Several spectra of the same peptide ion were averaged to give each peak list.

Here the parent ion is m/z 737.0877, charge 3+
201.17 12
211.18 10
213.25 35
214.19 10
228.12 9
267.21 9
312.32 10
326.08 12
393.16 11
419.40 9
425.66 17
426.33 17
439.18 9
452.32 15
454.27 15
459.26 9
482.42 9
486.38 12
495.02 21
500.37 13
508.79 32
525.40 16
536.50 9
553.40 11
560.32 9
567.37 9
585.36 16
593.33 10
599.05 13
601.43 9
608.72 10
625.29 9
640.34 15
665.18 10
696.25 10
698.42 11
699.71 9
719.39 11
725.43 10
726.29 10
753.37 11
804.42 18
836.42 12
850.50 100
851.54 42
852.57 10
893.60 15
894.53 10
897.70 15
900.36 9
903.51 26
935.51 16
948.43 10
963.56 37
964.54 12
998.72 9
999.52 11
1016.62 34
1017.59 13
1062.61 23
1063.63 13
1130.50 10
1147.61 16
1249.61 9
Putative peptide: VL[Label:13C(6)]VNDKGGNLMVLPLDQML[Label:13C(6)]K
Confidence: 0.90
Mods: a heavy SILAC label on L2 and a heavy SILAC label on L19; Molecular formula: C85[13C]12H169N25O28S2; Intensity explained: 43%; Cleavages seen: 8 of 19; Protein match: Modulator of FtsH protease HflK (hflK, P0ABC7); Location: 341-360; Protein's organism: Escherichia coli; Residues the ladder does not order: V1-N9, Q17-K20
Identified fragments: 201.17 (b2-H2O+) | 452.32 (b9++) | 482.42 (y8++) | 508.79 (b10++) | 525.40 (y4+) | 640.34 (y5+) | 753.37 (y6+) | 850.50 (y7+) | 851.54 (y7+ iso1) | 903.51 (b9+) | 963.56 (y8+) | 964.54 (y8+ iso1) | 1016.62 (b10+) | 1017.59 (b10+ iso1) | 1062.61 (y9+) | 1063.63 (y9+ iso1) | 1147.61 (b11+)

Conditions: The sample was sourced from Escherichia coli. The spectra were recorded with HCD fragmentation. Fragments were measured at unit resolution, so match them within 0.5 m/z.